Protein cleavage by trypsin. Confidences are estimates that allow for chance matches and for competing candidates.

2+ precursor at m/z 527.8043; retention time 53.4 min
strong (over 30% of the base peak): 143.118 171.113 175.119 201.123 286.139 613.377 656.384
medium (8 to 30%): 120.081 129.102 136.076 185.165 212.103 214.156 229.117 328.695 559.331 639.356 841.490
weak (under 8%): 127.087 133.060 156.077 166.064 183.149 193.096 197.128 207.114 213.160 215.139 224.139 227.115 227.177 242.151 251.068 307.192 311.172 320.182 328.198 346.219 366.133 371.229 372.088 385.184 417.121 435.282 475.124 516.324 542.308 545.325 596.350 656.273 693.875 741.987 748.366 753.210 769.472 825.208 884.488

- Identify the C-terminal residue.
  Arginine [R].

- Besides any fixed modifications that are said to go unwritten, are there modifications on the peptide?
  Yes, the peptide carries carbamylation on K8.

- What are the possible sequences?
  GLDIPNVK(carb)R
P(correct): 90%

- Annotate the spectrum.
  143.118 a2+ | 171.113 b2+ | 175.119 y1+ | 201.123 internal-LD-CO | 212.103 internal-PN | 229.117 internal-LD | 286.139 b3+ | 311.172 internal-PNV | 320.182 y5-NH3++ | 328.695 y5++ | 346.219 y2+ | 542.308 y4-NH3+ | 559.331 y4+ | 639.356 y5-NH3+ | 656.384 y5+ | 769.472 y6+ | 884.488 y7+

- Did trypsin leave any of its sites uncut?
  No, none.

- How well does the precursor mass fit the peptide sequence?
  The m/z calculates to 527.8038, so the error is +0.9 ppm.

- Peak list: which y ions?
  y1, y2, y4, y5, y6 and y7.